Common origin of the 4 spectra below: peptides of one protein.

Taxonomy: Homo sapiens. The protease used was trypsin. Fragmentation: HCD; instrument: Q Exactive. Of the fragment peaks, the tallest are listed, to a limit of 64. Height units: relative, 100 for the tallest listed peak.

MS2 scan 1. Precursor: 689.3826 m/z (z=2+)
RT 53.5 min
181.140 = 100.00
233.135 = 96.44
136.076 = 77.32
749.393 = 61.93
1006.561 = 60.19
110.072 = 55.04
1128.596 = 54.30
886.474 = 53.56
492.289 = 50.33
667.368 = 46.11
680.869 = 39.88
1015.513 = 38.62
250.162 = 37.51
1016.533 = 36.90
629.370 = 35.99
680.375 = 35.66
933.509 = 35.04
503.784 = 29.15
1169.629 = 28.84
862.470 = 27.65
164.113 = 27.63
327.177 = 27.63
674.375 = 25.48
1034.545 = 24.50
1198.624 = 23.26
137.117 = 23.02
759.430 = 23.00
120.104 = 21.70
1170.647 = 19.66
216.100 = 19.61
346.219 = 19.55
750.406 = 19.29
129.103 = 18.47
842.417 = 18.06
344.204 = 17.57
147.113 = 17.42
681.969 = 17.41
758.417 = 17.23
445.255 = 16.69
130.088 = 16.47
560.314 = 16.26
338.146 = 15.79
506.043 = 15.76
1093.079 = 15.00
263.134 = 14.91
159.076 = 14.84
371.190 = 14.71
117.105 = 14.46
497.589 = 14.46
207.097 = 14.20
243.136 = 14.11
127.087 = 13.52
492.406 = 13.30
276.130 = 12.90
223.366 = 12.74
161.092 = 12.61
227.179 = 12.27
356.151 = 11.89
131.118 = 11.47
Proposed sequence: SR(+6)LEQEIATYR(+6) 99%
Peak labels: 181.140 = y1; 344.204 = y2; 445.255 = y3; 629.370 = y5; 758.417 = y6; 886.474 = y7; 1015.513 = y8; 1128.596 = y9; 250.162 = b2; 492.289 = b4; 749.393 = b6; 862.470 = b7; 933.509 = b8; 1034.545 = b9; 164.113 = y1-NH3; 327.177 = y2-NH3; 371.190 = y6-NH3++; 233.135 = b2-NH3; 346.219 = b3-NH3; 1016.533 = b9-H2O; 1006.561 = a9; 680.375 = precursor-H2O++; 680.869 = precursor-NH3++; 243.136 = int LE; 136.076 = imm. Y

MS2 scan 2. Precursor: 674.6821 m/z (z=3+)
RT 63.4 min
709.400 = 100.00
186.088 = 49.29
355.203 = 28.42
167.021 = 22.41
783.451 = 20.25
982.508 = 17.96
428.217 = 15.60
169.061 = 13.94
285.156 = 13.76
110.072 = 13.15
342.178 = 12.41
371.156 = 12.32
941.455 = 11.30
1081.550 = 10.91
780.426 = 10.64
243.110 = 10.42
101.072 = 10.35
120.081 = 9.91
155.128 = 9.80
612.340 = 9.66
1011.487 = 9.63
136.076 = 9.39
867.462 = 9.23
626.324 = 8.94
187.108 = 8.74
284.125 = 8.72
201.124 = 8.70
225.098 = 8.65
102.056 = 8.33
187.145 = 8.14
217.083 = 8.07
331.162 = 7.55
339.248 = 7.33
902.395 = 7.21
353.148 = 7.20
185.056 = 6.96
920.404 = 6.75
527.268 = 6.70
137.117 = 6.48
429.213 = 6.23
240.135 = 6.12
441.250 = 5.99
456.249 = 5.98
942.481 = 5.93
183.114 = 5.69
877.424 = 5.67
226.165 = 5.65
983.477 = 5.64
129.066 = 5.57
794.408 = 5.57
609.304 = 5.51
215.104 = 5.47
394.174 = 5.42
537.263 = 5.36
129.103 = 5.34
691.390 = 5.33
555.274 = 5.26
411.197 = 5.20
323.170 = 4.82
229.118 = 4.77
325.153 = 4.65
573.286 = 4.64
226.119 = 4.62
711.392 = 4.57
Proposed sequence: GQVGGQVSVEVDSAPGTDLAK(+8) 99%
Peak labels: 155.128 = y1; 226.165 = y2; 339.248 = y3; 612.340 = y6; 709.400 = y7; 355.203 = y7++; 780.426 = y8; 867.462 = y9; 982.508 = y10; 1081.550 = y11; 186.088 = b2; 285.156 = b3; 342.178 = b4; 527.268 = b6; 626.324 = b7; 941.455 = b10; 137.117 = y1-H2O; 691.390 = y7-H2O; 169.061 = b2-NH3; 325.153 = b4-NH3; 609.304 = b7-NH3; 794.408 = b9-H2O; 187.108 = int VS; 201.124 = int VE-CO; 215.104 = int VD; 217.083 = int TD; 226.119 = int APG; 229.118 = int VE; 243.110 = int GGQ; 371.156 = int DSAP; 101.072 = imm. Q; 102.056 = imm. E

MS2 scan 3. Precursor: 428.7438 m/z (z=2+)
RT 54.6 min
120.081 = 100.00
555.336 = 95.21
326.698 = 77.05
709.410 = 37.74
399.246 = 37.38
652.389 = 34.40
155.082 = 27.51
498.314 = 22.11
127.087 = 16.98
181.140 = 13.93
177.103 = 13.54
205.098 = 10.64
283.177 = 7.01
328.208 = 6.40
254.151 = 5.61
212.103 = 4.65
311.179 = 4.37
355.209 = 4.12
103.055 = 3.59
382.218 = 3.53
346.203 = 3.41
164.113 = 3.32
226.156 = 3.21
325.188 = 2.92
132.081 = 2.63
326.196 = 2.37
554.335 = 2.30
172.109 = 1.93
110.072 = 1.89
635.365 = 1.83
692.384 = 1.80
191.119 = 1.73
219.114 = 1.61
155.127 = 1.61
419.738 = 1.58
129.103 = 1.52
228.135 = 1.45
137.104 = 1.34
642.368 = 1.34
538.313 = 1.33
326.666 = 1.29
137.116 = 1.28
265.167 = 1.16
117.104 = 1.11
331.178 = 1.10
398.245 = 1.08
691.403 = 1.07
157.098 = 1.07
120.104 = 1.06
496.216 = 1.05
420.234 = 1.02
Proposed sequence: FGPGVAFR(+6) 99%
Peak labels: 181.140 = y1; 328.208 = y2; 399.246 = y3; 498.314 = y4; 555.336 = y5; 652.389 = y6; 326.698 = y6++; 709.410 = y7; 355.209 = y7++; 205.098 = b2; 164.113 = y1-NH3; 311.179 = y2-NH3; 382.218 = y3-NH3; 538.313 = y5-NH3; 635.365 = y6-NH3; 692.384 = y7-NH3; 177.103 = a2; 419.738 = precursor-H2O++; 420.234 = precursor-NH3++; 127.087 = int GP-CO; 129.103 = int GV-CO; 155.082 = int GP; 157.098 = int GV; 191.119 = int AF-CO; 212.103 = int GPG; 219.114 = int AF; 228.135 = int GVA; 254.151 = int PGV; 325.188 = int PGVA; 120.081 = imm. F

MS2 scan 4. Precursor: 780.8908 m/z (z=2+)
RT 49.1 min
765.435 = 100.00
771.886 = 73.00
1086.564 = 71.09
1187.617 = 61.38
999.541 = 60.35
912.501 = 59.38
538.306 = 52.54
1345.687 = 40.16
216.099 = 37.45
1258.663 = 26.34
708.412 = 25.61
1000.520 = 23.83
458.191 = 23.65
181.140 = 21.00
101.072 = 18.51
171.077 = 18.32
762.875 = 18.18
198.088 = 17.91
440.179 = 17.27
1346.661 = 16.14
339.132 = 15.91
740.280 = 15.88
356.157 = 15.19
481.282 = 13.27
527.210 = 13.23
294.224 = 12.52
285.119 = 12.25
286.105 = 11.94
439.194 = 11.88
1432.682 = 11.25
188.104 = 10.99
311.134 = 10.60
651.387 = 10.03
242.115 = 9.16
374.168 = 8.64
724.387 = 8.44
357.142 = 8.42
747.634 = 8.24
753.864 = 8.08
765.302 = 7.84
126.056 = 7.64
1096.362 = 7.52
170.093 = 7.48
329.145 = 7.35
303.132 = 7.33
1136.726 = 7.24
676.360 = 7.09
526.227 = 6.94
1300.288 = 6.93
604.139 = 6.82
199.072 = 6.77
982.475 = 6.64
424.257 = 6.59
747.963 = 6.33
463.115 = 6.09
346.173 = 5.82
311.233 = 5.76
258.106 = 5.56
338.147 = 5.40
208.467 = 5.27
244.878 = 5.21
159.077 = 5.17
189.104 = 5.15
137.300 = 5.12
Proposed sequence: QSSATSSFGGLGGGSVR(+6) 99%
Peak labels: 181.140 = y1; 481.282 = y5; 538.306 = y6; 651.387 = y7; 708.412 = y8; 765.435 = y9; 912.501 = y10; 999.541 = y11; 1086.564 = y12; 1187.617 = y13; 1258.663 = y14; 1345.687 = y15; 216.099 = b2; 303.132 = b3; 374.168 = b4; 198.088 = b2-H2O; 199.072 = b2-NH3; 285.119 = b3-H2O; 286.105 = b3-NH3; 356.157 = b4-H2O; 357.142 = b4-NH3; 458.191 = b5-NH3; 101.072 = a1; 188.104 = a2; 346.173 = a4; 771.886 = precursor-H2O++; 159.077 = int SA

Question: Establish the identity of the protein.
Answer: Keratin, type I cytoskeletal 19 (KRT19, P08727).

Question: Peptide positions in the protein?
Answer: QSSATSSFGGLGGGSVR (8-24), FGPGVAFR (25-32), GQVGGQVSVEVDSAPGTDLAK (227-247), SRLEQEIATYR (371-381).

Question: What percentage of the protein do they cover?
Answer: The coverage comes to 57 of 400 residues, or 14%.